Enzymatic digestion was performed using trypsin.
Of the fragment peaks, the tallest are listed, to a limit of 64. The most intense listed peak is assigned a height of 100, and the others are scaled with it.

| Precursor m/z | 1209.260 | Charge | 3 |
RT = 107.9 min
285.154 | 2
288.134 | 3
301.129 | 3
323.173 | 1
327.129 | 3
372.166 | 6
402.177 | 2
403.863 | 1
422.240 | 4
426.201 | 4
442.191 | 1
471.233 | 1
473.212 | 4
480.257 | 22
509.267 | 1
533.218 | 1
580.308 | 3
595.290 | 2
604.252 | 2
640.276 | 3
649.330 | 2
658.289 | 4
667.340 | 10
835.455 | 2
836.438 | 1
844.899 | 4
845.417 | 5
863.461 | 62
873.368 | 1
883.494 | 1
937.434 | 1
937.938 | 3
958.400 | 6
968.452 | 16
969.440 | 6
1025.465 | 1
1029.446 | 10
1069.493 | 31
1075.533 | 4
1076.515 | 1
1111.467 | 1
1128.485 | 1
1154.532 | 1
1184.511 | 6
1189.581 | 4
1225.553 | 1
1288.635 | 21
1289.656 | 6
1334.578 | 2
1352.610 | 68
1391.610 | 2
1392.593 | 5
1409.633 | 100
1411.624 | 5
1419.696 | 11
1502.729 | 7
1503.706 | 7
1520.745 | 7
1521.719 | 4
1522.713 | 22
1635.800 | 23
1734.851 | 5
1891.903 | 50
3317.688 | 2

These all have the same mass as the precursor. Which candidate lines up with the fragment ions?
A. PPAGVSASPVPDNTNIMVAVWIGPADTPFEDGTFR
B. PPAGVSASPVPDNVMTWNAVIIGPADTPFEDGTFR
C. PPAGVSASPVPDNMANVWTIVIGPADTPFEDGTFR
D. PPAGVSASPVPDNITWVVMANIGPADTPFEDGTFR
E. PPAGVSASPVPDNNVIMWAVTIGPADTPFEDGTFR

Candidate B. b and y ions matched: 16 for A, 22 for B, 18 for C, 17 for D and 16 for E.

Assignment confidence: secure
Peak assignments:
ion	m/z
int(NAV)	285.154
int(TW)	288.134
int(WN)	301.129
b(4)+	323.173
int(PDN)	327.129
int(WNA)	372.166
int(TWN)	402.177
b(5)+	422.240
int(VPDN)	426.201
int(WNAV)	471.233
int(TWNA)	473.212
y(4)+	480.257
b(6)+	509.267
int(MTWN)	533.218
b(7)+	580.308
y(5)+	595.290
b(8)-H2O+	649.330
int(PDNVMT)	658.289
b(8)+	667.340
b(10)+	863.461
y(8)+	968.452
y(9)+	1069.493
b(12)+	1075.533
y(10)+	1184.511
b(13)+	1189.581
b(14)+	1288.635
y(12)+	1352.610
y(13)-H2O+	1391.610
y(13)-NH3+	1392.593
y(13)+	1409.633
b(15)+	1419.696
b(16)-H2O+	1502.729
b(16)-NH3+	1503.706
b(16)+	1520.745
y(14)+	1522.713
y(15)+	1635.800
y(16)+	1734.851
b(19)+	1891.903